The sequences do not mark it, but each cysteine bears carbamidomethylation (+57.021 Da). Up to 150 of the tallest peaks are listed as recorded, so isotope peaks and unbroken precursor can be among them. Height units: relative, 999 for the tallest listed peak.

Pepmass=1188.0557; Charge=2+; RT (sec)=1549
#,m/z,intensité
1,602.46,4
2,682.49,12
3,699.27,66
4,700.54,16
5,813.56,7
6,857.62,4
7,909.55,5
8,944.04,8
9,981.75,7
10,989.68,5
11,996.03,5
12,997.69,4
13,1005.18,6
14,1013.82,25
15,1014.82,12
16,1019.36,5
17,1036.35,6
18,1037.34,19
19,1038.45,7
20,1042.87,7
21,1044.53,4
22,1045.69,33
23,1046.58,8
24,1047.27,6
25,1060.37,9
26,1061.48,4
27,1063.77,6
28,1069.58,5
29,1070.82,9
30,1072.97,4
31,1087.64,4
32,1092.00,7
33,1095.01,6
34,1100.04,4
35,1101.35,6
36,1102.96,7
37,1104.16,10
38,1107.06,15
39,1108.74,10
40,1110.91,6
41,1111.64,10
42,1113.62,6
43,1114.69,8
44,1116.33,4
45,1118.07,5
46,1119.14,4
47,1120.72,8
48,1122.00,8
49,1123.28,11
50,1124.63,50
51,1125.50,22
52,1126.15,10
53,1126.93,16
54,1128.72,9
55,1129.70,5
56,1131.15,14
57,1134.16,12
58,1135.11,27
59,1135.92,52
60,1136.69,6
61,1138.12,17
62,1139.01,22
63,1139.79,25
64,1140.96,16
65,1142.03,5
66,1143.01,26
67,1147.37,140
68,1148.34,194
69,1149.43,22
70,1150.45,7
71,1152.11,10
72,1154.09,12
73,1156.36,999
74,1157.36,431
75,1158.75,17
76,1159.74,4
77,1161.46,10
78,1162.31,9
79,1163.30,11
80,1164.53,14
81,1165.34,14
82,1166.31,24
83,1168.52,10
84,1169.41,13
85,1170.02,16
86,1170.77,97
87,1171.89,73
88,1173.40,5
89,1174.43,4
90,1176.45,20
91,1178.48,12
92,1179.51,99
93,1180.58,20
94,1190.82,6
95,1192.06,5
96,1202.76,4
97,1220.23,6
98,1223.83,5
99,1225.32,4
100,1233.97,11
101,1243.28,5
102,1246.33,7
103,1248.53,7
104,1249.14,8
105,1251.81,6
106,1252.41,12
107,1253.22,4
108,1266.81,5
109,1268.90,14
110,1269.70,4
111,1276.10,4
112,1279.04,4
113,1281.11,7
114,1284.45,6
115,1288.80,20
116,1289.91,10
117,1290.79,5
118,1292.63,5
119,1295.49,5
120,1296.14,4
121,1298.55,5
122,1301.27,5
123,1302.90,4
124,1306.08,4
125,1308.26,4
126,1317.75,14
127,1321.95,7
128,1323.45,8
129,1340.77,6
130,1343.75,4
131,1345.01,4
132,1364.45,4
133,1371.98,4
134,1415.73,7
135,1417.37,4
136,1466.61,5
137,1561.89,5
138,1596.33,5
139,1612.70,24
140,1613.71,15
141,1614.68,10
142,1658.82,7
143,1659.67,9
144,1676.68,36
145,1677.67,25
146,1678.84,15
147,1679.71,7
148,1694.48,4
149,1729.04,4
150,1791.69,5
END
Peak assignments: 1124.63 is y9, 1045.69 is y18++, 699.27 is b7, 1125.50 is y9 M+1
Interpretation: GVEAARDNM[Oxidation]FSGSKINYTENR (probable)
Mods: oxidation on M9
Molecular formula: C98H155N31O36S
Calculated mass: 2374.0972 Da
Mass error: -0.1 ppm
Matched intensity: 5%
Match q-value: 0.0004
Neutral mass: 2374.097 Da
Order taken from the database: G1-E3, A4-D7, N8-G12, S13-R21

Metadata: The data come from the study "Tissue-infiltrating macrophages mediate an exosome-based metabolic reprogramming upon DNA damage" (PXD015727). The sample originates from Mus musculus. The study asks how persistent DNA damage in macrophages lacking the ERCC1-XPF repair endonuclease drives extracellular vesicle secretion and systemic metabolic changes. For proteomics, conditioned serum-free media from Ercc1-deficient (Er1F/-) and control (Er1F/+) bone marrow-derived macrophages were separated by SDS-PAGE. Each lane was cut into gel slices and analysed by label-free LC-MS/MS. Experimental condition: run type: fraction series; material: bone marrow-derived macrophage conditioned medium; medium: serum-free medium; time: 24 hours culture; extract: SDS-PAGE gel slices, in-gel trypsin digest. Cleavage enzyme: trypsin. Measured on LTQ Orbitrap. Fragment tolerance: 0.5 m/z.